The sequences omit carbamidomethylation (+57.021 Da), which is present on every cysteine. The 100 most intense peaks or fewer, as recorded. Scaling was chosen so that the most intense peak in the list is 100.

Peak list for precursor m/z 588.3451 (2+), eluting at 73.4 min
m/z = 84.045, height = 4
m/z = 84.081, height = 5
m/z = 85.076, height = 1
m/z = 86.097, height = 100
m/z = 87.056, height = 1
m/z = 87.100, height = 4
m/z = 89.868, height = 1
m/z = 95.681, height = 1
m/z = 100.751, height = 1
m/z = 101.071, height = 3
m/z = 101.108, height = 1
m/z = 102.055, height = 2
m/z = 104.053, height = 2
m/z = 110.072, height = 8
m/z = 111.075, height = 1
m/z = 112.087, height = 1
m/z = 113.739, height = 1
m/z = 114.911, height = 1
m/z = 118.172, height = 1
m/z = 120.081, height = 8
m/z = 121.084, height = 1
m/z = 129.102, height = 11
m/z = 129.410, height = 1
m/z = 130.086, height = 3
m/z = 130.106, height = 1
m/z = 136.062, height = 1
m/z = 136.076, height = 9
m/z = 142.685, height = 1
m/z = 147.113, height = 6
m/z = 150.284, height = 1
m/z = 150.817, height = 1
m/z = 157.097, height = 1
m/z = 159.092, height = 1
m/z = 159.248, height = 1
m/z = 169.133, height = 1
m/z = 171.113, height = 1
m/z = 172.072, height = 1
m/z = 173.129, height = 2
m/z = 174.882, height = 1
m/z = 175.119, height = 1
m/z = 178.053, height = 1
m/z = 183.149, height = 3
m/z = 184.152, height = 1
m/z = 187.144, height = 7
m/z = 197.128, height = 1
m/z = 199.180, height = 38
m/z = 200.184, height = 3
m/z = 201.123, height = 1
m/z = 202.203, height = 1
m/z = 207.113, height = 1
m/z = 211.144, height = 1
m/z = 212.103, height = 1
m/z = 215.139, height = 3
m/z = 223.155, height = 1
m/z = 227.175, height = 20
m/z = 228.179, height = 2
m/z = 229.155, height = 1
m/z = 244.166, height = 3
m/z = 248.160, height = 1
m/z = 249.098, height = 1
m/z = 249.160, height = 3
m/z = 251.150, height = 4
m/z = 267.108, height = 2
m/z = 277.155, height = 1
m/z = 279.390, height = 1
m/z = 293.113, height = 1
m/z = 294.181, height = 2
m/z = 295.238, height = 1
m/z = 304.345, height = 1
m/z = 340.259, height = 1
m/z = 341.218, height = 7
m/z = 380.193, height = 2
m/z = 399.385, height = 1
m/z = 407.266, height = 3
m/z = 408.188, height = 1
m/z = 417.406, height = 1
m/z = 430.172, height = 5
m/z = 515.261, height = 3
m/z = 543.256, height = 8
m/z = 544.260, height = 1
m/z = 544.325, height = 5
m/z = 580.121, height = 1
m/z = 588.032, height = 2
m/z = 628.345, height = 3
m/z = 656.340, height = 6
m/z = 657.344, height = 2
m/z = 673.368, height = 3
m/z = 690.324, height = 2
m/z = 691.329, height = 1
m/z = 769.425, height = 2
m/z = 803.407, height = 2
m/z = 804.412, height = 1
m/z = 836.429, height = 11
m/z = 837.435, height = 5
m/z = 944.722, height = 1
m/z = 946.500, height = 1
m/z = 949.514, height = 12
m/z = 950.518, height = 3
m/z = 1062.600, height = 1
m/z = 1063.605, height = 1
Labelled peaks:
* 86.097 = imm L/I
* 199.180 = a2
* 227.175 = b2
* 949.514 = y7
* 129.102 = y1-H2O
* 836.429 = y6
* 136.076 = imm Y
* 110.072 = imm H
* 543.256 = internal IYEH
* 120.081 = imm F
* 656.340 = y5-NH3
* 147.113 = y1
* 837.435 = y6 isotope
* 84.081 = imm K-NH3
* 430.172 = internal YEH
* 544.325 = y4
* 251.150 = internal HL
* 84.045 = imm E-H2O
* 87.100 = imm L/I isotope
* 130.086 = y1-NH3
* 950.518 = y7 isotope
* 673.368 = y5
* 200.184 = a2 isotope
* 407.266 = y3
* 228.179 = b2 isotope
* 294.181 = y2
* 380.193 = internal EHL
* 102.055 = imm E
* 769.425 = b6
* 267.108 = internal EH
* 657.344 = y5-NH3 isotope
* 1062.600 = y8
* 544.260 = internal IYEH isotope
* 223.155 = internal HL-CO
* 130.106 = y1-H2O isotope
* 340.259 = b3
* 249.098 = internal EH-H2O
* 121.084 = imm F isotope
* 1063.605 = y8 isotope
* 101.108 = imm K
* 111.075 = imm H isotope
* 277.155 = y2-NH3
* 293.113 = internal YE
Sequence: ILIYEHLFK
Confidence in the match: 99%
Chemical formula: C59H90N12O13
Theoretical neutral mass: 1174.6750 Da
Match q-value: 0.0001
Measured neutral mass: 1174.676 Da

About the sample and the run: Proteolytic enzyme: trypsin. Acquisition was done on Q Exactive.